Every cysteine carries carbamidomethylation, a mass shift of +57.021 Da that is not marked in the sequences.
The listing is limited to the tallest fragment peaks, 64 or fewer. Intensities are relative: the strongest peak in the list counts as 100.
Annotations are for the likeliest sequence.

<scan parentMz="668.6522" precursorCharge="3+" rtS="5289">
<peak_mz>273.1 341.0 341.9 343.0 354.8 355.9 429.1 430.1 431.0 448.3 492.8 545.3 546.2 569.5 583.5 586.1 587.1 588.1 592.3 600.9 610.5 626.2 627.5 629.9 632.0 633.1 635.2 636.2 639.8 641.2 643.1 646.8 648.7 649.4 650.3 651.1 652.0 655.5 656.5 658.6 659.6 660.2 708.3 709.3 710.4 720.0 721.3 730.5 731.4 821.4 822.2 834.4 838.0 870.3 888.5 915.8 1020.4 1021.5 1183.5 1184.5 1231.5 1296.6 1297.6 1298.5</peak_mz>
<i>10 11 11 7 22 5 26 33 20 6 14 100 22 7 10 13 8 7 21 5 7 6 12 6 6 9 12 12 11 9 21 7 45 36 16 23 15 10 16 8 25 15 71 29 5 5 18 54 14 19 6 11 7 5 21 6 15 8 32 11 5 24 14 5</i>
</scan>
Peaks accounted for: y3 +CLR 448.3, y4 +P 545.3, y4++ 273.1, y5 +Y 708.3, y5++ 354.8, y6 +I 821.4, y7++ +Y 492.8, y9++ +GE 586.1, y10++ +V 635.2, y13++ +EEF 838.0, y14++ +T 888.5, b7 834.4, b9 +GE 1020.4, b10 +Y 1183.5, b10++ 592.3, b11 +I 1296.6, b11++ 648.7, b12++ +Y 730.5, y3-H2O 430.1, y10-H2O++ 626.2, b11-H2O++ 639.8, b12-H2O++ 721.3, y4 13C 546.2, y5 13C 709.3, y6 13C 822.2, b9 13C 1021.5, b10 13C 1184.5, b11 13C 1297.6
Call: DLTEEFVGEYIYPCLR
Match confidence: 99%
Not ruled out: n/a
Molecular formula: C91H134N20O29S
Precursor mass error: +0.1 ppm
Explained intensity: 61%
Bond coverage: 9 of 15
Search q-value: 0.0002
Observed mass: 2002.935 Da

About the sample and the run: enzyme=trypsin. How were the ions fragmented? By CID. Fragment masses are of low resolution, good to about 0.5 m/z.